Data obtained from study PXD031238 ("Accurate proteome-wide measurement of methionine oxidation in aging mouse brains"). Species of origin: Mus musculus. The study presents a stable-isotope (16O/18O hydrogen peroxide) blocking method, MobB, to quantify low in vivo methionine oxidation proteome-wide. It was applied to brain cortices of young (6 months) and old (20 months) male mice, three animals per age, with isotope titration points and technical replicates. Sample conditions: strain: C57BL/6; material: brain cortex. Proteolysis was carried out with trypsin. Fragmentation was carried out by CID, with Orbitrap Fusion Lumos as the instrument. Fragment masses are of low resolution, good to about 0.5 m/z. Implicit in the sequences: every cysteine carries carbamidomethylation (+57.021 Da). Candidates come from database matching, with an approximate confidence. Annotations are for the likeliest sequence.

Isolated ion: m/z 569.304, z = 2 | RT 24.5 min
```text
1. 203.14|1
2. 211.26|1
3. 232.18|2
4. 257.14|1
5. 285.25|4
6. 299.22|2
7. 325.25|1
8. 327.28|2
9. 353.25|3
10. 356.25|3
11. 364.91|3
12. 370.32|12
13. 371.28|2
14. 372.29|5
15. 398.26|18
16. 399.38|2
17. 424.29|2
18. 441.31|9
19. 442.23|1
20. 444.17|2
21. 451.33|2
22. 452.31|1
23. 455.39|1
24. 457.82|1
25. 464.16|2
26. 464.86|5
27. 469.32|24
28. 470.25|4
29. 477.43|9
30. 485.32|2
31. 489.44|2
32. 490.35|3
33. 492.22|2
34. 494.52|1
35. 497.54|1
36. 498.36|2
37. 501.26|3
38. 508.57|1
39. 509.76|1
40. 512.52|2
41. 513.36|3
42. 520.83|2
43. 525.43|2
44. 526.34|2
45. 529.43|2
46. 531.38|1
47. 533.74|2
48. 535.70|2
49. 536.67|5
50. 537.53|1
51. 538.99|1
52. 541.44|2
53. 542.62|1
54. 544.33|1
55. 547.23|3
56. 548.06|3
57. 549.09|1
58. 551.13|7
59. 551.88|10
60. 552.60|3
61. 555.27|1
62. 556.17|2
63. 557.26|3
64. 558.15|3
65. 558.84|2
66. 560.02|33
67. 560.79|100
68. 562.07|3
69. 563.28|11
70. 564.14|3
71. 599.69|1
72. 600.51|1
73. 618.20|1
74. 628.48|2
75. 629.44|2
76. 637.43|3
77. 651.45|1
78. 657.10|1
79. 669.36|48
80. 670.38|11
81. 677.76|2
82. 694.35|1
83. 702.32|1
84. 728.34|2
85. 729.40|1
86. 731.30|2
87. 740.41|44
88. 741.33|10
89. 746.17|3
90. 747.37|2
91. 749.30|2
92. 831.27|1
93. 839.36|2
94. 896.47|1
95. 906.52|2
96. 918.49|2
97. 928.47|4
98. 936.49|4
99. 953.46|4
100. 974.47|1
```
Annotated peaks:
m/z 560.79: prec-H2O 2+
m/z 669.36: y7
m/z 740.41: y8
m/z 469.32: b6
m/z 398.26: b5
m/z 370.32: a5
m/z 670.38: y7 M+1
m/z 741.33: y8 M+1
m/z 441.31: a6
m/z 477.43: y11 2+
m/z 470.25: b6 M+1
m/z 953.46: y11
m/z 936.49: y11-NH3
m/z 501.26: y5
m/z 637.43: b8
m/z 839.36: y9
m/z 232.18: y2
m/z 906.52: b11
m/z 399.38: b5 M+1
Best candidate: LAGGVAPAGPDGR - almost certain
Calculated mass: 1136.5938 Da; Intensity explained: 59%; Bond coverage: 6 of 12; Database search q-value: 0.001; Protein match: Kelch repeat and BTB domain-containing protein 11 (Kbtbd11, Q8BNW9); Protein positions: 369-381; Species: Mus musculus; Cleavage: one end was not made by the enzyme; Residues whose order the peaks leave open: L1-A2, P7-A8, G9-D11, G12-R13